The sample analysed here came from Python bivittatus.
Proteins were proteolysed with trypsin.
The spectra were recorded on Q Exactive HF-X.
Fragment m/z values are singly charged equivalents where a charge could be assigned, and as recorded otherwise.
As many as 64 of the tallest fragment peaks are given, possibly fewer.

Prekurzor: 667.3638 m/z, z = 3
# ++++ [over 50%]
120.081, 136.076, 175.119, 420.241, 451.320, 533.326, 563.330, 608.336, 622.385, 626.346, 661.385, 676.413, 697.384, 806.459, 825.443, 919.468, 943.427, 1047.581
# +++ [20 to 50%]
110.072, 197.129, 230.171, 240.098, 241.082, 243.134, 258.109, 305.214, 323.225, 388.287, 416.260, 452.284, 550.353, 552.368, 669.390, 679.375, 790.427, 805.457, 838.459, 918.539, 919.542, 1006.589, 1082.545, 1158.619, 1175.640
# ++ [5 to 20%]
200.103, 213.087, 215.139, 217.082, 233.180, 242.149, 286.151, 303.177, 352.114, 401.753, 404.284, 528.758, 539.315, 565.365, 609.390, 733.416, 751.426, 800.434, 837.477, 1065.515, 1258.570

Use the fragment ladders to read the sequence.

In neutral form, the 3+ precursor at m/z 667.3638 has a mass of 1999.070 Da.

y series, C-terminal end first, starting from the mass of water plus a proton (19.018):
y1 175.119: +156.101 = R
y2 303.177: +128.058 = Q
y3 416.260: +113.083 = L/I
y4 563.330: +147.070 = F
y5 676.413: +113.083 = L/I
y6 805.457: +129.044 = E
y7 918.539: +113.082 = L/I
y8 1047.581: +129.042 = E
y9 1175.640: +128.059 = Q
Last y -> MH+ (whole peptide): 824.44 = a gap, not read here

b series, reading in from the N-terminus, initial value a proton (1.007):
b1 452.284: +451.277 = F with the terminal +304.21
b2 539.315: +87.031 = S
b3 626.346: +87.031 = S
b4 697.384: +71.038 = A
b5 825.443: +128.059 = Q
b7 1082.545: +257.102 = a gap, perhaps A + W, or C(+57.02) + P, or E + Q

This spectrum was matched to [+304.2071]-FSSAQQELELFLQR, which has a computed mass of 1999.070 Da. The ladders do not distinguish L from I.

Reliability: 0.99
Matched peaks:
y(1) 175.119
y(2) 303.177
y(3) 416.260
y(4) 563.330
y(5) 676.413
y(6) 805.457
y(7) 918.539
y(8) 1047.581
y(9) 1175.640
b(1) 452.284
b(2) 539.315
b(3) 626.346
b(4) 697.384
b(5) 825.443
b(7) 1082.545
y(2)-NH3 286.151
y(9)-NH3 1158.619
b(3)-H2O 608.336
b(4)-H2O 679.375
b(7)-NH3 1065.515
a(4) 669.390
internal-AQ 200.103
internal-EL-CO 215.139
internal-QE-H2O 240.098
internal-LQ 242.149
internal-EL 243.134
internal-QE 258.109
Imm-F 120.081
intact tag 305.214